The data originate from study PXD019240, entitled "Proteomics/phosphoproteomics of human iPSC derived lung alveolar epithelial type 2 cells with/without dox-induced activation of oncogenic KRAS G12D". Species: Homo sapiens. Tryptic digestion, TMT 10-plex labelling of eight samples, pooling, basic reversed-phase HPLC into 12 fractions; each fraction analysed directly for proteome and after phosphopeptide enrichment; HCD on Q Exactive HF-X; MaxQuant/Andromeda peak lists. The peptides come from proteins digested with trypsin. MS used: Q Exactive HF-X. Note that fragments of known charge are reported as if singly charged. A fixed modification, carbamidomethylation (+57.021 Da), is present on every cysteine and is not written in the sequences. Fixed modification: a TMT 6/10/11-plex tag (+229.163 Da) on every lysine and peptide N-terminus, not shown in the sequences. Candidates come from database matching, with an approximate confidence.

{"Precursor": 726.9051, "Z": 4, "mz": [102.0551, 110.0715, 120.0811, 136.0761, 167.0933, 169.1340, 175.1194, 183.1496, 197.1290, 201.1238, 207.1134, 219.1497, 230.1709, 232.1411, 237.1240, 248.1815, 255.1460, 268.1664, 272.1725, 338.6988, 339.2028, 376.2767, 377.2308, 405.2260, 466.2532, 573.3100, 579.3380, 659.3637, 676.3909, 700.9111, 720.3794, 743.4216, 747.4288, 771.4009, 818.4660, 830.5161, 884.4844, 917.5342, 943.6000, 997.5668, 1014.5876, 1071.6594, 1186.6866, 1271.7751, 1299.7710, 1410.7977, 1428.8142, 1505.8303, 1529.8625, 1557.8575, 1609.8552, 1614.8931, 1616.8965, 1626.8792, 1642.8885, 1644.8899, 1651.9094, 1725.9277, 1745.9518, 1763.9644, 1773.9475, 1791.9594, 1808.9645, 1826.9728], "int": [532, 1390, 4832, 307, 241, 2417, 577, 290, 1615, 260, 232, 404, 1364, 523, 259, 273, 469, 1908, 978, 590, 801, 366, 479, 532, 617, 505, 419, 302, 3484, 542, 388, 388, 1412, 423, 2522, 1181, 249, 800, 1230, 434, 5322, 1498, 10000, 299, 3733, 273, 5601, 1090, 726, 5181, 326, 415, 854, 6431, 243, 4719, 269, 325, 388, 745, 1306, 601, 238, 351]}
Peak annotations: y1 = 175.1194; y2 = 272.1725; y4 = 466.2532; y5 = 579.3380; y6 = 676.3909; y6++ = 338.6988; y7 = 747.4288; y8 = 818.4660; y9 = 917.5342; y10 = 1014.5876; b3 = 830.5161; b4 = 943.6000; b5 = 1071.6594; b6 = 1186.6866; b7 = 1299.7710; b8 = 1428.8142; b9 = 1557.8575; b10 = 1644.8899; b11 = 1791.9594; y2-NH3 = 255.1460; y6-NH3 = 659.3637; y10-NH3 = 997.5668; b8-H2O = 1410.7977; b10-H2O = 1626.8792; b11-H2O = 1773.9475; a7 = 1271.7751; a9 = 1529.8625; a10 = 1616.8965; a11 = 1763.9644; internal VP-CO = 169.1340; internal VP = 197.1290; internal PVA = 268.1664; internal PVAA = 339.2028; internal PLGH = 405.2260; immonium E = 102.0551; immonium H = 110.0715; immonium F = 120.0811; intact tag = 230.1709
Potential peptides:
1. NKEIQDLEESFVPVAAPLGHPR [0.99]
PTMs: only the fixed ones | Chemical formula: C125[13C]8H212N32[15N]2O38 | Calculated monoisotopic mass: 2903.5911 Da | Precursor mass error: +0.1 ppm | Intensity explained: 89% | Backbone bonds with an ion: 18 of 21 | Source protein: Neugrin (NGRN, Q9NPE2) | Order not shown by the fragments: N1-E3, G19-H20